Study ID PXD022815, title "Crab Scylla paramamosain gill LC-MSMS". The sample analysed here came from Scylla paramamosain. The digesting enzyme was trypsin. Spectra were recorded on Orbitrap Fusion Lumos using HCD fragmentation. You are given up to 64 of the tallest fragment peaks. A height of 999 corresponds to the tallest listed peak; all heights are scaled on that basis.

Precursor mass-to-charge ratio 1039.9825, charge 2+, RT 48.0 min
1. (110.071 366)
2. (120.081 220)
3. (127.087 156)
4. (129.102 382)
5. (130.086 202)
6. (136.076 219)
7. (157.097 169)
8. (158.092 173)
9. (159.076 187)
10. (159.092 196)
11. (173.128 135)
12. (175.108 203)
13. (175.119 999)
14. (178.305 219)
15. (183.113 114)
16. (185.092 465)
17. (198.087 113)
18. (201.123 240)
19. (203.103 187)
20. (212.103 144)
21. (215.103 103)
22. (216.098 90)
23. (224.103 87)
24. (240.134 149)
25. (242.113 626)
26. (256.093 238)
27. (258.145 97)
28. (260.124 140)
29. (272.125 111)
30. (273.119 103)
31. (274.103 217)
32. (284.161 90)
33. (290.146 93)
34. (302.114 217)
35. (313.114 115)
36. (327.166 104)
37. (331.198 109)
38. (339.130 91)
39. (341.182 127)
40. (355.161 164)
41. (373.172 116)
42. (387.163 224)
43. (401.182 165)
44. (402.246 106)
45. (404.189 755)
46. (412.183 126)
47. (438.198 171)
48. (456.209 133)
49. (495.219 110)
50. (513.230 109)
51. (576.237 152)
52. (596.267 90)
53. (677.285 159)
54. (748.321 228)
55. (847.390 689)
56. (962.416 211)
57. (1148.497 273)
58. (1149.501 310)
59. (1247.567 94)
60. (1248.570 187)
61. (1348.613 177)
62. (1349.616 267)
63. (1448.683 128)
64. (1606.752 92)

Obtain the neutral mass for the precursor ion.
Using (m/z − 1.00728) × 2, the mass is 2077.950 Da.

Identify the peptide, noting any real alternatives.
{"TTGVDGTVTVWDVATGDNDR": "99%"}

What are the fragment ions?
175.12 y1; 290.15 y2; 404.19 y3; 576.24 y5; 677.29 y6; 748.32 y7; 847.39 y8; 962.42 y9; 1148.50 y10; 1247.57 y11; 1348.61 y12; 203.10 b2; 260.12 b3; 158.09 y1-NH3; 273.12 y2-NH3; 387.16 y3-NH3; 185.09 b2-H2O; 242.11 b3-H2O; 341.18 b4-H2O; 456.21 b5-H2O; 513.23 b6-H2O; 175.11 a2; 129.10 internal GV-CO; 157.10 internal GV; 159.08 internal TG; 173.13 internal TV-CO; 183.11 internal TV-H2O; 201.12 internal TV; 215.10 internal VD; 240.13 internal TGV-H2O; 256.09 internal DGT-H2O; 258.15 internal TGV; 272.13 internal GVD; 274.10 internal DGT; 302.11 internal WD; 373.17 internal TGVD; 401.18 internal VWD; 159.09 imm. W; 1149.50 y10+i; 1349.62 y12+i